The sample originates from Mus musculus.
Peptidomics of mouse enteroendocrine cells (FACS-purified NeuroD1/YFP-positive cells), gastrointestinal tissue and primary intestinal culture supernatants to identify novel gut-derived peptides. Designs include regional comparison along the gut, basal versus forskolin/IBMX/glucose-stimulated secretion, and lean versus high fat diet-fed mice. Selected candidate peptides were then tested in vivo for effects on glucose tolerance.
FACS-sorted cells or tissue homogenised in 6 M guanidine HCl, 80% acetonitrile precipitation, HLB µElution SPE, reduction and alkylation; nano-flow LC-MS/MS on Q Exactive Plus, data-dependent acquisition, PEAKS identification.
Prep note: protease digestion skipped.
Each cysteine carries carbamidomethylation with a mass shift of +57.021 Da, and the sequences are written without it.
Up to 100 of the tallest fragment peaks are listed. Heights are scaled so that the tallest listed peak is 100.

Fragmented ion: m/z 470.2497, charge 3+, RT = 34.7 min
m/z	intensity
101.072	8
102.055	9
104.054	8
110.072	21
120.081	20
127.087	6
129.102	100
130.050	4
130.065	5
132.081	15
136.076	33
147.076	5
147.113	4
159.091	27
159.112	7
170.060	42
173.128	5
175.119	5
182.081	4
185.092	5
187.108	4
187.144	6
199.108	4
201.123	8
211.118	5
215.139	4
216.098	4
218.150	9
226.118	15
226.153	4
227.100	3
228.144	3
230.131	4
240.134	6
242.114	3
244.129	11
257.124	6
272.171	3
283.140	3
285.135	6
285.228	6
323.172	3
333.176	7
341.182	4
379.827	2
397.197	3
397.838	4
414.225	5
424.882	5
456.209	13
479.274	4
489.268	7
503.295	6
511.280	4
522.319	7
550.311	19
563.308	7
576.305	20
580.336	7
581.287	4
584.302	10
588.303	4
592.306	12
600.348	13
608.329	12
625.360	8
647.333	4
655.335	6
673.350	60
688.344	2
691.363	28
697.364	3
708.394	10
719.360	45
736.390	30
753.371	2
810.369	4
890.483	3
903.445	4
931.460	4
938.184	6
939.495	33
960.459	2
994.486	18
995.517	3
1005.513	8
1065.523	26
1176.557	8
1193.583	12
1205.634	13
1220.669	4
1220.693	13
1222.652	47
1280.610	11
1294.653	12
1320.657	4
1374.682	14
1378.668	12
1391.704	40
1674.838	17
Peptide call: WARPPQPSGVDKA
Match confidence: 99%
Mods: none
Formula: C63H97N19O18
Error: +1.0 ppm
Explained intensity: 35%
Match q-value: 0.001
Protein: Sulfotransferase 1C2 (Sult1c2, Q9D939)
Species: Mus musculus
Observed mass: 1407.727 Da
Marked peaks:
673.350 → y7
1222.652 → y12
719.360 → b6-NH3
736.390 → b6
159.091 → immonium W
576.305 → y6
226.118 → internal SGV-H2O
456.209 → internal PSGVD
1205.634 → y12-NH3
608.329 → b5
244.129 → internal SGV
708.394 → a6
584.302 → internal PSGVDK
218.150 → y2
101.072 → immonium Q
201.123 → y2-NH3
580.336 → a5
489.268 → y5
333.176 → y3
655.335 → y7-H2O
414.225 → b3
903.445 → b8-NH3
341.182 → internal PSGV
479.274 → internal RPPQ
230.131 → a2
511.280 → b4
242.114 → internal PSG
397.197 → b3-NH3
323.172 → internal PPQ
995.517 → y10
960.459 → b9-NH3